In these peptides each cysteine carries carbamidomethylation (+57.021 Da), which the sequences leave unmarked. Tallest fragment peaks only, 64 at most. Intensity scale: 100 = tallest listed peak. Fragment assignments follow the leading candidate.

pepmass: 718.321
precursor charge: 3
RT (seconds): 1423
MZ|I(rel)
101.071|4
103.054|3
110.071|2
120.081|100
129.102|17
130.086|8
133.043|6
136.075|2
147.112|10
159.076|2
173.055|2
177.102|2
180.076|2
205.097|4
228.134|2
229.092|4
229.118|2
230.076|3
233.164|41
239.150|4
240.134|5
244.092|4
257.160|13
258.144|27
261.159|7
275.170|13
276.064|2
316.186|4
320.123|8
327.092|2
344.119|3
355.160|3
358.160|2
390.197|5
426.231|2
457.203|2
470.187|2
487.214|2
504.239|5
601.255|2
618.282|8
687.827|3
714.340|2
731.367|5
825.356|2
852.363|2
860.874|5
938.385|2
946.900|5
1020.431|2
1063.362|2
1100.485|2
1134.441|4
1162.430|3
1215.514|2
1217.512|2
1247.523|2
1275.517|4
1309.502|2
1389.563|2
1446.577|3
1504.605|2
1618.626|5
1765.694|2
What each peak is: 147.112 y_1+, 275.170 y_2+, 390.197 y_3+, 618.282 y_5+, 731.367 y_6+, 687.827 y_11++, 860.874 y_14++, 946.900 y_16++, 1020.431 y_17++, 261.159 b_2+, 504.239 b_5+, 825.356 b_14++, 129.102 y_1-H2O+, 130.086 y_1-NH3+, 257.160 y_2-H2O+, 258.144 y_2-NH3+, 487.214 y_4-NH3+, 601.255 y_5-NH3+, 714.340 y_6-NH3+, 852.363 y_14-NH3++, 938.385 y_16-NH3++, 233.164 a_2+, 173.055 GD internal, 177.102 FG-CO internal, 205.097 FG internal, 228.134 LN internal, 229.092 NN internal, 230.076 DN internal, 244.092 DQ internal, 276.064 CD internal, 320.123 FGD internal, 344.119 NND internal, 457.203 LNND internal, 101.071 Imm-Q, 120.081 Imm-F, 133.043 Imm-C(cam)
Suggested sequence: IFGDACDNCRNVLNNDQK
Match confidence: very strong, 99%
Calculated mass: 2151.9426 Da
Explained intensity: 82%
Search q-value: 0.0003
Protein match: Thrombospondin-4 (THBS4, F7E0P3)
Residues: 538-555

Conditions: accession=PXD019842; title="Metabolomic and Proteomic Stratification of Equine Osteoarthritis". Taxonomy: Equus caballus. Experimental condition: material: synovial fluid; extract: ProteoMiner depleted. Enzyme used for proteolysis: trypsin. Acquisition instrument: Q Exactive.